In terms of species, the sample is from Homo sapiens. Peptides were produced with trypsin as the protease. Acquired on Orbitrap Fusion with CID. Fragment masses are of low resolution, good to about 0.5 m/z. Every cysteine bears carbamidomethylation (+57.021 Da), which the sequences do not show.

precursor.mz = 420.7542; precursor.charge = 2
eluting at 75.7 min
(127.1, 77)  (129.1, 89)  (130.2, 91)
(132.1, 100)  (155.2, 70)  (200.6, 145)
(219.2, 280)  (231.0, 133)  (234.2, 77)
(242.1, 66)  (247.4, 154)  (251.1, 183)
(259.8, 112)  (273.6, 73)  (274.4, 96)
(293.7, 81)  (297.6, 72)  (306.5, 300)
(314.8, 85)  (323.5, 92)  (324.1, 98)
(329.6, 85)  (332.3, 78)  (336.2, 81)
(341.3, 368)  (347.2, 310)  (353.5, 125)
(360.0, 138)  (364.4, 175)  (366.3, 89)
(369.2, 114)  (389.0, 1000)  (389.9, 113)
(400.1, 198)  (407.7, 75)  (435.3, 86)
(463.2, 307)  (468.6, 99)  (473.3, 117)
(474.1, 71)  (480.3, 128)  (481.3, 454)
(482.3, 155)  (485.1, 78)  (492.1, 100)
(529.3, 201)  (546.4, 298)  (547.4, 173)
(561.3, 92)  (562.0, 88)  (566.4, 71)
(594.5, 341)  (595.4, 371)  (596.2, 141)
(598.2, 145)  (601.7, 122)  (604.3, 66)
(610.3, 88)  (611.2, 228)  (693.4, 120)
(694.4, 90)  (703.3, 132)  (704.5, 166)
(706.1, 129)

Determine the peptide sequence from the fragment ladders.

At charge 2+, a precursor m/z of 420.7542 gives a neutral mass of 839.494 Da.

The y series goes from the C-terminus, and its starting value is water plus a proton (19.018):
y1 132.1: +113.1 = L/I
y2 231.0: +98.9 = V
y4 481.3: +250.3 = perhaps H + L/I, or S + Y (order unknown)
y5 594.5: +113.2 = L/I
y6 693.4: +98.9 = V
Interval from the last y ion to the full peptide (MH+): 147.1 = perhaps F, or M(+15.99)

Series: b; read from: N-terminus; start: a proton (1.007):
b(n) 360.0: +359.0 = a gap that this step does not resolve
b(n) 473.3: +113.3 = L/I
b(n) 610.3: +137.0 = H
Going from the last b ion to the whole peptide (MH+ minus water): 212.2 = perhaps D + P, or L/I + V (order unknown)

Together the steps give <147.1>VLLHVL, with each open stretch written as its mass. Leu and Ile weigh the same, so both are written L.

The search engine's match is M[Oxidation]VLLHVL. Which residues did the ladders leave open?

M[Oxidation] weighs 147.035, for the gap of 147.1.
Calculated mass 839.494 Da; observed 839.494 Da.

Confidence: 0.98
Peak assignments: y1 = 132.1 | a2 = 219.2 | y2 = 231.0 | y5^2 = 297.6 | a3 = 332.3 | y6^2 = 347.2 | b3 = 360.0 | b4 = 473.3 | y4 = 481.3 | y4 13C = 482.3 | y5 = 594.5 | b5 = 610.3 | y6 = 693.4